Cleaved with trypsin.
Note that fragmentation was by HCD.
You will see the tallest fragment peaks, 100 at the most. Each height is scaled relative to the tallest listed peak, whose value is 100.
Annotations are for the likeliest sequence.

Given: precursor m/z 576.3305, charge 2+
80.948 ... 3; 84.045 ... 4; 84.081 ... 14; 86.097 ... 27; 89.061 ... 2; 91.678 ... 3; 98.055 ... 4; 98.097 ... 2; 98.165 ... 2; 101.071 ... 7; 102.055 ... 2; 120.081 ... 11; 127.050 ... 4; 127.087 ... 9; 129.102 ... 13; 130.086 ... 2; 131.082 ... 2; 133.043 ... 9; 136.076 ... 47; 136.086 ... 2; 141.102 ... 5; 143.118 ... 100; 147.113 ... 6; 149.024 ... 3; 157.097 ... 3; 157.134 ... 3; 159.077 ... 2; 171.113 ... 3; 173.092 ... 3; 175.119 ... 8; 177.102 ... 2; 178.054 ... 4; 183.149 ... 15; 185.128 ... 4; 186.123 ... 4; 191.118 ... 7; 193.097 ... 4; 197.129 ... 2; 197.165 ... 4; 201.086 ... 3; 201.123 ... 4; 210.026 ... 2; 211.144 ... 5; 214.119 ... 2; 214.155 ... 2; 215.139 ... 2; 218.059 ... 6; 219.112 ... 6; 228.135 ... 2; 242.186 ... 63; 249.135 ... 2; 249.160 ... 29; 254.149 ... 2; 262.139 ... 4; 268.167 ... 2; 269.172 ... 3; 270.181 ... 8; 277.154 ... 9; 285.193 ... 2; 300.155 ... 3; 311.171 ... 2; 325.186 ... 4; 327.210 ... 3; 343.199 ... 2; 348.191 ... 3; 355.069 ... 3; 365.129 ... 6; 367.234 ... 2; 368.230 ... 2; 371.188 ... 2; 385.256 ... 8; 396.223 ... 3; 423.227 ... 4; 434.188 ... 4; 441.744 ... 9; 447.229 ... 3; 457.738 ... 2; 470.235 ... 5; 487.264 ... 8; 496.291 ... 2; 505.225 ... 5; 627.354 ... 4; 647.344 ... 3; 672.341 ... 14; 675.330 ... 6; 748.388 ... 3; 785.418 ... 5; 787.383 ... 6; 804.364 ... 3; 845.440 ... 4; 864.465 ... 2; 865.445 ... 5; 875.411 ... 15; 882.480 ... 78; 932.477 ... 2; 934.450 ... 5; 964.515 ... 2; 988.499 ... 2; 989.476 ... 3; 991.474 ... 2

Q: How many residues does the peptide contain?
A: Residues: 10.

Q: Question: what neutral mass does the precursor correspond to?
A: By the relation M = (m/z − 1.00728) × 2, M is 1150.646 Da.

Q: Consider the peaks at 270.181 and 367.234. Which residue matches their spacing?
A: The peaks are 97.053 apart, matching proline (P) with residue mass 97.053.

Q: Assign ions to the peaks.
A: 175.119 = y1 +R; 487.264 = y4 +PSQ; 672.341 = y6 +GQ; 882.480 = y8 +PI; 441.744 = y8^2+; 171.113 = b1 +[+57.0215]-I; 270.181 = b2 +V; 367.234 = b3 +P; 470.235 = y4-NH3; 864.465 = y8-H2O; 865.445 = y8-NH3; 964.515 = y9-NH3; 143.118 = a1; 242.186 = a2; 183.149 = int(PI-CO); 197.129 = int(VP); 211.144 = int(PI); 268.167 = int(PIG); 396.223 = int(PIGQ); 84.045 = imm Q-NH3; 86.097 = imm L/I; 101.071 = imm Q

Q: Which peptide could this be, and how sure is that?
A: [+57.0215]-IVPIGQPSQR (confidence 85%)

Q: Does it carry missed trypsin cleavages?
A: There are none.

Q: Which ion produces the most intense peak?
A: At m/z 143.118 the ion is a1, which denotes the first residue (I), charge 1+, minus CO.

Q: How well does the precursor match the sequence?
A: Taking 576.3302 as the calculated m/z, the error equals +0.5 ppm.